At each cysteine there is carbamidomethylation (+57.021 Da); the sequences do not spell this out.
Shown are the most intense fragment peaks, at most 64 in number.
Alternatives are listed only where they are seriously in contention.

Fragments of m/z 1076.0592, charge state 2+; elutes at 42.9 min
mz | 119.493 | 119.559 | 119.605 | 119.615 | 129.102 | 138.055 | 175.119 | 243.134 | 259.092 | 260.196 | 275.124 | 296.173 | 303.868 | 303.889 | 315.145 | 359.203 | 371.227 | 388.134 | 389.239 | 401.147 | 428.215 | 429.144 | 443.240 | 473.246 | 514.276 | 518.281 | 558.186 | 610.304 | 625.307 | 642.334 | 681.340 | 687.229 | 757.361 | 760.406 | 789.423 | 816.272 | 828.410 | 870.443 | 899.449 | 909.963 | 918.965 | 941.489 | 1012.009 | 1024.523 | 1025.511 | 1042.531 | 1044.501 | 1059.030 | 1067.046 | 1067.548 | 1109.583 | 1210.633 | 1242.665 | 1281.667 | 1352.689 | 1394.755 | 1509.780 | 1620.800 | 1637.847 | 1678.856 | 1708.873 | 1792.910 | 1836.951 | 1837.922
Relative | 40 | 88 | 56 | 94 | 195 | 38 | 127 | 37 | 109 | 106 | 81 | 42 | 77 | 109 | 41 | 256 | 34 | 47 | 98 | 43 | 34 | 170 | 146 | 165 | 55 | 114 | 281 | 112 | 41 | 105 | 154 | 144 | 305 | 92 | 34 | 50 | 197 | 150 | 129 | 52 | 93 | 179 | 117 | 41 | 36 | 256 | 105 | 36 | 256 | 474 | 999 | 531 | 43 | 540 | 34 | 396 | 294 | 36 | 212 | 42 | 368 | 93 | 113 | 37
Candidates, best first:
- KWQAQDLATPLAFAHNPSR	very high
Molecular formula: C97H147N29O27; Calculated mass: 2150.1021 Da; Explained intensity: 73%; Taxon: Homo sapiens; Residues whose order the peaks leave open: P10-L11, P17-S18
Annotated peaks: y1 175.12 | y3 359.20 | y4 473.25 | y5 610.30 | y6 681.34 | y7 828.41 | y8 899.45 | y10 1109.58 | y11 1210.63 | y12 1281.67 | y13 1394.76 | y14 1509.78 | y15 1637.85 | y16 1708.87 | y17^2 918.97 | y18^2 1012.01 | b3 443.24 | b4 514.28 | b5 642.33 | b6 757.36 | b7 870.44 | b8 941.49 | b9 1042.53 | b15 1678.86 | b16 1792.91 | y15-NH3 1620.80 | y17-H2O^2 909.96 | b5-NH3 625.31 | b9-H2O 1024.52 | b9-NH3 1025.51 | precursor-H2O^2 1067.05 | precursor-NH3^2 1067.55 | internal-WQ 315.15 | internal-AQDL 428.22

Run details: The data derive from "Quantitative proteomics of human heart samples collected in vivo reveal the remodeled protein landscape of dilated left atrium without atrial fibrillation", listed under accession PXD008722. Taxon: Homo sapiens. Recorded for this sample: material: right atrium biopsy; clinical group: mitral valve regurgitation; fraction: 5. Enzymatic digestion was performed using trypsin. Acquired on Q Exactive with HCD.